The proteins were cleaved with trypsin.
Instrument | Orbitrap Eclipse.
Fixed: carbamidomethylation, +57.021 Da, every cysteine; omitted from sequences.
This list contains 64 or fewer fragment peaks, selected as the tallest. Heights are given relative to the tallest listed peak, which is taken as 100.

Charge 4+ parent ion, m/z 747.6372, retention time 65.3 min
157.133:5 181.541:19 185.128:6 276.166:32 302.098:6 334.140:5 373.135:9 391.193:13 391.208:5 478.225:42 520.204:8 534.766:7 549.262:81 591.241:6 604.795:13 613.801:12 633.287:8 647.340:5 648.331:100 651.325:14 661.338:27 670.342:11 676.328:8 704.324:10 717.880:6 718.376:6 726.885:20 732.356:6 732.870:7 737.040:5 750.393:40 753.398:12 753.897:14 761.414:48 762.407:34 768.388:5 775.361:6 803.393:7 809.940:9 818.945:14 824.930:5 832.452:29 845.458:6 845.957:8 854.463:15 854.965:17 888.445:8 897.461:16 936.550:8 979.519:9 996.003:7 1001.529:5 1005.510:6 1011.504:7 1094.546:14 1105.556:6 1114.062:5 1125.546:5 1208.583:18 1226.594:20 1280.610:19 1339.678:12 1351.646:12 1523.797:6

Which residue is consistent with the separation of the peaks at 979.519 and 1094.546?
The difference is 115.027, which corresponds to aspartate (D), residue mass 115.027.

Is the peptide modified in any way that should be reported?
No reportable modification.

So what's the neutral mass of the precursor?
Neutral mass: 2986.520 Da; formula: (m/z − 1.00728) × 4.

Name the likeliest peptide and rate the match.
RFSPYVFNGGTILAIAGEDFAIVASDTR, confident, 99%

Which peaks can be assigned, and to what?
y2 (276.166); y3 (391.193); y4 (478.225); y5 (549.262); y6 (648.331); y7 (761.414); y8 (832.452); y9 (979.519); y10 (1094.546); y12 (1280.610); y13 (1351.646); y13^2+ (676.328); y14^2+ (732.870); y15^2+ (768.388); y16^2+ (824.930); b3 (391.208); b5 (651.325); b6 (750.393); b7 (897.461); b8 (1011.504); b9^2+ (534.766); b10 (1125.546); b11 (1226.594); b11^2+ (613.801); b12 (1339.678); b12^2+ (670.342); b13^2+ (726.885); b14 (1523.797); b14^2+ (762.407); b15^2+ (818.945); b16^2+ (854.463); b21^2+ (1114.062); b11-H2O (1208.583); b11-H2O^2+ (604.795); b12-H2O^2+ (661.338); b13-H2O^2+ (717.880); b13-NH3^2+ (718.376); b14-H2O^2+ (753.398); b14-NH3^2+ (753.897); b15-H2O^2+ (809.940); b16-H2O^2+ (845.458); b16-NH3^2+ (845.957); b19-H2O^2+ (996.003); b21-NH3^2+ (1105.556); internal LA-CO (157.133); internal LA (185.128); internal GED (302.098); internal DFA (334.140); internal AGED (373.135); b16^2+ 13C (854.965)

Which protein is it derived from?
Proteasome subunit beta type-1 (PSMB1, P20618), residues 29 to 56.

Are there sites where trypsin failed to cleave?
The missed-cleavage count is 1, with no cut after R1.

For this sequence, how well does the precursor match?
Computed m/z 747.6370, giving +0.3 ppm error.

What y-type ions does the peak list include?
y2, y3, y4, y5, y6, y7, y8, y9, y10, y12, y13, y14, y15 and y16.